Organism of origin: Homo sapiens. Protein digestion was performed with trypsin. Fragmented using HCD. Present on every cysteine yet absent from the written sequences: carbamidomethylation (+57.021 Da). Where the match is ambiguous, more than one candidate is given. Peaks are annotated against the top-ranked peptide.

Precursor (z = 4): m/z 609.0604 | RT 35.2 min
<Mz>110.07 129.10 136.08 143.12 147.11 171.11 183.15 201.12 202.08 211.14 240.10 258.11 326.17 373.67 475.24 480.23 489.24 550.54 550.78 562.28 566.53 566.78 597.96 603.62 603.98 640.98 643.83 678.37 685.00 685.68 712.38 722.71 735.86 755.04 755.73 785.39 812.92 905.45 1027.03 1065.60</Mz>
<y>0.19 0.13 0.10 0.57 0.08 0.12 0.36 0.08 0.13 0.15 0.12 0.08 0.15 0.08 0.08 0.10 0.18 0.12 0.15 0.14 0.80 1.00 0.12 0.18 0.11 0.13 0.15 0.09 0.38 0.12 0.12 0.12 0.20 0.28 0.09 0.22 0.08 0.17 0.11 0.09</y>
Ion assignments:
y4 480.23
y6(2+) +HE 373.67
y11(2+) 643.83
y12(3+) +H 475.24
y16(2+) 905.45
y16(3+) 603.98
y18(3+) +DQ 685.00
y20(3+) +PL 755.04
y20(4+) 566.53
b2 +GI 171.11
b19(3+) 685.68
a2 143.12
int. PLD 326.17
immonium H 110.07
y20(4+) M+1 566.78
Putative peptide: GIPLDQGSELHVVVKDHETM[Oxidation]GR
Posterior probability: 90%
Modifications: oxidation on M20
Elemental formula: C103H169N31O35S
Error: +0.3 ppm
Intensity explained: 56%
Bond coverage: 8 of 21
Protein match: Dysferlin (DYSF, O75923)
Protein's organism: Homo sapiens